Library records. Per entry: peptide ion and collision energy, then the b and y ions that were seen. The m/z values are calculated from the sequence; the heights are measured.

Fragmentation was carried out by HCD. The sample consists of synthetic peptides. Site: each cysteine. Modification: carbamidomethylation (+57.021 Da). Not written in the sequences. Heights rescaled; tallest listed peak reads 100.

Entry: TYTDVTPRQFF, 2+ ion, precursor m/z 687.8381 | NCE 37
166.086[14] [y1]
265.118[60] [b2]
313.155[4] [y2]
347.687[1] [y5++]
366.166[8] [b3]
441.213[3] [y3]
481.193[7] [b4]
597.314[9] [y4]
681.309[1] [b6]
694.367[100] [y5]
795.415[67] [y6]
894.483[79] [y7]
934.463[1] [b8]
1009.510[41] [y8]
1062.521[2] [b9]
1110.558[75] [y9]
1273.621[1] [y10]

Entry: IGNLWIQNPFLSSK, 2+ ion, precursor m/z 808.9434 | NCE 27
147.113[4] [y1]
171.113[4] [b2]
234.145[11] [y2]
285.156[71] [b3]
321.177[30] [y3]
398.240[27] [b4]
434.261[11] [y4]
517.287[1] [y9++]
581.329[3] [y5]
584.319[34] [b5]
610.327[6] [y10++]
666.869[3] [y11++]
678.382[40] [y6]
697.403[13] [b6]
723.891[2] [y12++]
752.401[2] [y13++]
792.425[40] [y7]
825.462[6] [b7]
920.484[70] [y8]
939.505[5] [b8]
1033.568[100] [y9]
1183.626[3] [b10]
1219.647[90] [y10]
1296.710[4] [b11]
1332.731[11] [y11]
1383.742[1] [b12]
1446.774[1] [y12]
1503.795[3] [y13]

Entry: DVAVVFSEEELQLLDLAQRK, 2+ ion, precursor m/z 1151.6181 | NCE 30
215.103[18] [b2]
286.140[89] [b3]
303.214[6] [y2]
385.208[100] [b4]
431.272[11] [y3]
484.277[41] [b5]
502.310[18] [y4]
615.394[37] [y5]
631.345[12] [b6]
718.377[5] [b7]
730.421[31] [y6]
792.933[2] [y13++]
836.449[10] [y14++]
843.505[26] [y7]
847.420[3] [b8]
909.983[19] [y15++]
956.589[28] [y8]
959.518[19] [y16++]
976.462[8] [b9]
1009.052[11] [y17++]
1044.570[12] [y18++]
1084.647[25] [y9]
1094.105[5] [y19++]
1105.505[12] [b10]
1197.731[21] [y10]
1218.589[6] [b11]
1326.774[15] [y11]
1346.647[4] [b12]
1455.817[17] [y12]
1459.731[5] [b13]
1584.859[12] [y13]
1671.891[29] [y14]
1687.843[2] [b15]
1800.927[2] [b16]
1818.960[27] [y15]
1918.028[13] [y16]

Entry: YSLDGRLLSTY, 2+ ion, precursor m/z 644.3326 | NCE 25
182.081[85] [y1]
251.103[100] [b2]
283.129[99] [y2]
346.672[1] [b6++]
364.187[3] [b3]
370.161[47] [y3]
403.214[4] [b7++]
459.756[10] [b8++]
462.743[1] [y8++]
479.214[24] [b4]
483.245[5] [y4]
503.272[10] [b9++]
519.285[29] [y9++]
553.796[14] [b10++]
562.801[5] [y10++]
596.329[3] [y5]
692.336[10] [b6]
752.430[3] [y6]
805.420[16] [b7]
809.452[40] [y7]
918.504[88] [b8]
924.479[76] [y8]
1005.536[45] [b9]
1037.563[76] [y9]
1106.584[32] [b10]
1124.595[46] [y10]

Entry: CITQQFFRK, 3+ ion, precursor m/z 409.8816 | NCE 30
147.113[22] [y1]
225.645[2] [y3++]
274.122[30] [b2]
299.179[7] [y4++]
303.214[16] [y2]
363.208[3] [y5++]
375.170[17] [b3]
427.238[11] [y6++]
450.282[74] [y3]
477.761[85] [y7++]
503.228[12] [b4]
534.303[15] [y8++]
597.351[95] [y4]
725.409[100] [y5]
853.468[15] [y6]
954.516[8] [y7]